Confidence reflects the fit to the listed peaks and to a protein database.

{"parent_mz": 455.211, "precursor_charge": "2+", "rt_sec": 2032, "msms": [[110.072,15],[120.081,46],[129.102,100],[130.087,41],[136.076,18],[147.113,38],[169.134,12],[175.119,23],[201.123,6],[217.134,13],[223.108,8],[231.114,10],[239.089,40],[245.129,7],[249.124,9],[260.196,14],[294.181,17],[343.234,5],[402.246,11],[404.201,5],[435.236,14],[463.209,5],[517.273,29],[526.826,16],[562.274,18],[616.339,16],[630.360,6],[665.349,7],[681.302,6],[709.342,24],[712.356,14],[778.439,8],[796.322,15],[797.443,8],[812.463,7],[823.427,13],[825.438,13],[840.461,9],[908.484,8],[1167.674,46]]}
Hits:
1. IDMDYPR (0.90)
Mods: none | Theoretical neutral mass: 908.4062 Da | Source protein: ABC transporter (TPE_0936, S5ZLH7) | Residues: 232-238 | Precursor neutral mass: 908.407 Da | Stretches of unproven order: M3-D4, Y5-P6
Fragment matches:
imm. Y	136.08
y1	175.12
a2	201.12
y3	435.24
y5	681.30
y6	796.32

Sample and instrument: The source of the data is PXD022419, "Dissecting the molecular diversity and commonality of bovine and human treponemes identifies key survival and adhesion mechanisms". Sample details: organism: Treponema pedis; material: cell pellet. Digestion of the proteins employed trypsin. Acquisition was done on Q Exactive.